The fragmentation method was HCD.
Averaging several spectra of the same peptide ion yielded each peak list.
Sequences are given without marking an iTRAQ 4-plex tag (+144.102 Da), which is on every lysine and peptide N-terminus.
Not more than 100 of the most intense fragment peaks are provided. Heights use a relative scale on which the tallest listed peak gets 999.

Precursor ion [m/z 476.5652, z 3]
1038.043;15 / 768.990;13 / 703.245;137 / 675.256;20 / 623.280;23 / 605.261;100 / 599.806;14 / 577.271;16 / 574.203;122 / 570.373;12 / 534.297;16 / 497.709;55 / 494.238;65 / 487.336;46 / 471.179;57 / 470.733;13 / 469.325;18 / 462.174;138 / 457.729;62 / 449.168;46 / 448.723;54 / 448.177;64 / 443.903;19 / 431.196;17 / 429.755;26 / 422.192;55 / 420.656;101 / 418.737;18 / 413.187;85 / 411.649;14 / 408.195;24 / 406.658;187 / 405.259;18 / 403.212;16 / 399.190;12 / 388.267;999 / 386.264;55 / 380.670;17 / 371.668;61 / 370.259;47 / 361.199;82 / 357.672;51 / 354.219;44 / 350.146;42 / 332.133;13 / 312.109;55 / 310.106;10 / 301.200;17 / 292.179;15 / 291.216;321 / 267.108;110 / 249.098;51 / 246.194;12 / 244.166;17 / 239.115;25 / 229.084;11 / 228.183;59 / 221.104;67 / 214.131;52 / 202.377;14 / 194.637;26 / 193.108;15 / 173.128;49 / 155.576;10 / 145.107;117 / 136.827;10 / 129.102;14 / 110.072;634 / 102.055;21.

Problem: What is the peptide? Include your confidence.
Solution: S[Phospho]FDEHTVPK, 85% / SFDEHT[Phospho]VPK, 15%
The fragments leave the site open.

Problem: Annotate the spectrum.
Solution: 102.055: immonium E | 110.072: immonium H | 145.107: whole tag | 194.637: y2^2 | 221.104: int HT-18 | 239.115: int HT | 249.098: int EH-18 | 267.108: int EH | 291.216: y1 | 312.109: b1 | 354.219: y5-18^2 | 361.199: b2-98 | 370.259: y2-18 | 371.668: b5-98^2 | 388.267: y2 | 411.649: b5-18^2 | 418.737: y6-18^2 | 420.656: b5^2 | 422.192: b6-98^2 | 443.903: precursor-98^3 | 462.174: b6-18^2 | 469.325: y3-18 | 471.179: b6^2 | 487.336: y3 | 570.373: y4-18 | 574.203: b3 | 675.256: a4 | 703.245: b4

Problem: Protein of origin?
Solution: Supervillin (Svil, Q8K4L3), residues 666 to 674.

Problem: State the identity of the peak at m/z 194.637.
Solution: Peak at m/z 194.637, assigned y2^2: the last 2 residues (PK), charge 2+.

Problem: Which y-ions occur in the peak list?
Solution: y1, y2 and y3.